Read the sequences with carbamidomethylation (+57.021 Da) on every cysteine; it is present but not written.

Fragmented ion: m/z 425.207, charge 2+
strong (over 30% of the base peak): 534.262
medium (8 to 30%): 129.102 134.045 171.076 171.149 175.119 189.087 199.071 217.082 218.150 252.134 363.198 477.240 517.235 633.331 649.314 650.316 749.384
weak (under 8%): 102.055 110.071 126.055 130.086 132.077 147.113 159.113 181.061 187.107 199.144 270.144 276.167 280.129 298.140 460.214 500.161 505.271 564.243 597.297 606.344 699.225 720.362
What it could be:
1) ESVGNSTR (confident)
Modified residues: none; Calculated mass: 848.3988 Da; Backbone bonds with an ion: 7 of 7; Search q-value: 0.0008; Source protein: Serine/threonine-protein phosphatase 2A activator (PTPA, Q15257); Residues: 176-183; Precursor neutral mass: 848.399 Da
Labelled peaks:
| m/z | ion |
|---|---|
| 102.055 | a1 |
| 159.113 | internal SV-CO |
| 175.119 | y1 |
| 187.107 | internal SV |
| 189.087 | a2 |
| 199.071 | b2-H2O |
| 217.082 | b2 |
| 276.167 | y2 |
| 298.140 | b3-H2O |
| 363.198 | y3 |
| 460.214 | y4-NH3 |
| 477.240 | y4 |
| 517.235 | y5-NH3 |
| 534.262 | y5 |
| 633.331 | y6 |
| 720.362 | y7 |

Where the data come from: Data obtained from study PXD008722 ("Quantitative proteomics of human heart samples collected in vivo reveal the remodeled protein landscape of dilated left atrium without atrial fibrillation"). The sample comes from Homo sapiens. The sample: material: right atrium biopsy; clinical group: mitral valve regurgitation; fraction: 2. The proteins had been digested by trypsin. Instrument = Q Exactive; fragmentation = HCD.